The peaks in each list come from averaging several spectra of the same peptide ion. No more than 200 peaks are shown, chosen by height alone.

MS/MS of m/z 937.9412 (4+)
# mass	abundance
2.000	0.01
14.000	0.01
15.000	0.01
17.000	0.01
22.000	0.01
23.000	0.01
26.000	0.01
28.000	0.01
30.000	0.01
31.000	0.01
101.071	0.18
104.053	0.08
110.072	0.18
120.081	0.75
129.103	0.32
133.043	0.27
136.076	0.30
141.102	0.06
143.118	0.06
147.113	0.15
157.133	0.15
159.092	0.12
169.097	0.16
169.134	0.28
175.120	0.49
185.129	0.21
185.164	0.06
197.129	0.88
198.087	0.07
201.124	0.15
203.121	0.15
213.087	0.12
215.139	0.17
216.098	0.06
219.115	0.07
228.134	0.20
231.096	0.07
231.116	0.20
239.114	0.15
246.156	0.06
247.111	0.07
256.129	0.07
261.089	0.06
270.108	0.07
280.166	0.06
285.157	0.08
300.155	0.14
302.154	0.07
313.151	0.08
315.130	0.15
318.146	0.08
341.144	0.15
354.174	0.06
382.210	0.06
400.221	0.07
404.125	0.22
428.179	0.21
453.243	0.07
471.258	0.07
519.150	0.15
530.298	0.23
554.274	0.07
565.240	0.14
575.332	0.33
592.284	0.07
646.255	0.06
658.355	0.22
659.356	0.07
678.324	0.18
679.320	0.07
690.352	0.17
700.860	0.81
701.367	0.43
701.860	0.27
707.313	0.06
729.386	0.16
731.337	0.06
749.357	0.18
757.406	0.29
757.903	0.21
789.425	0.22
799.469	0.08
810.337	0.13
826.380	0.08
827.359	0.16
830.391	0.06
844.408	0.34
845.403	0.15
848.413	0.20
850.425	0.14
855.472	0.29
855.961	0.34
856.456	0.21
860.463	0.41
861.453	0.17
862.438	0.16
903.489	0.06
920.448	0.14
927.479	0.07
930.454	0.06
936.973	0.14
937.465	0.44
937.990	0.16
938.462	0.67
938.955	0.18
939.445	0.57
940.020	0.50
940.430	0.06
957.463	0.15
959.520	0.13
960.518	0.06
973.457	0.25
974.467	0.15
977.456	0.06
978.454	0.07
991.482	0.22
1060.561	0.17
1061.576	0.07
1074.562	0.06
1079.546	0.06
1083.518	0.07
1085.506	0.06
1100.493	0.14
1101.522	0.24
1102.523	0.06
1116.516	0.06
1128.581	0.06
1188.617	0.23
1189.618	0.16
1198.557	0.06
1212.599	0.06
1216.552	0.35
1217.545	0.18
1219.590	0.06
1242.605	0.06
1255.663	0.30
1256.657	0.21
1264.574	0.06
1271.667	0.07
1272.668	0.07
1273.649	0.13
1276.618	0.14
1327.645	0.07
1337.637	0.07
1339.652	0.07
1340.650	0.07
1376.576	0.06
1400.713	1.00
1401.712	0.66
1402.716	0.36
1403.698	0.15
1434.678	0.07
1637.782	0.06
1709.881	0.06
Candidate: VGAN(deam)SDGSGVLC(cam)FPASGDSMEPVIPDGATVAVDTGNKR (0.90)
Mods: deamidation on N4 and carbamidomethylation on C12
Molecular formula: C156H250N44O59S2
Theoretical neutral mass: 3747.7356 Da
Intensity explained: 42%
Peak annotations: y1 = 175.12 | y5 = 575.33 | y6 = 690.35 | y7 = 789.43 | y8 = 860.46 | y9 = 959.52 | y10 = 1060.56 | y12 = 1188.62 | y14 = 1400.71 | y14^2 = 700.86 | y15^2 = 757.41 | y17 = 1709.88 | y17^2 = 855.47 | y25^2 = 1242.61 | b3 = 228.13 | y3-NH3 = 400.22 | y9-H2O^2 = 471.26 | b10-H2O = 827.36 | b11-H2O = 940.43 | b12-H2O = 1100.49 | a2 = 129.10 | internal-ASG-H2O = 198.09 | internal-ASG = 216.10 | internal-PAS = 256.13 | internal-PDG = 270.11 | internal-PASG = 313.15 | internal-PDGA = 341.14 | internal-PASGD = 428.18 | imm M = 104.05 | imm F = 120.08 | imm C(cam) = 133.04 | y14^2+i = 701.37 | y14^2+2i = 701.86 | y15^2+i = 757.90 | y17^2+i = 855.96 | y17^2+2i = 856.46 | y8+i = 861.45 | y9+i = 960.52 | y10+i = 1061.58 | y12+i = 1189.62 | y14+i = 1401.71 | y14+2i = 1402.72 | y14+3i = 1403.70

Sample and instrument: Organism of origin: Escherichia coli. Fragmentation | HCD.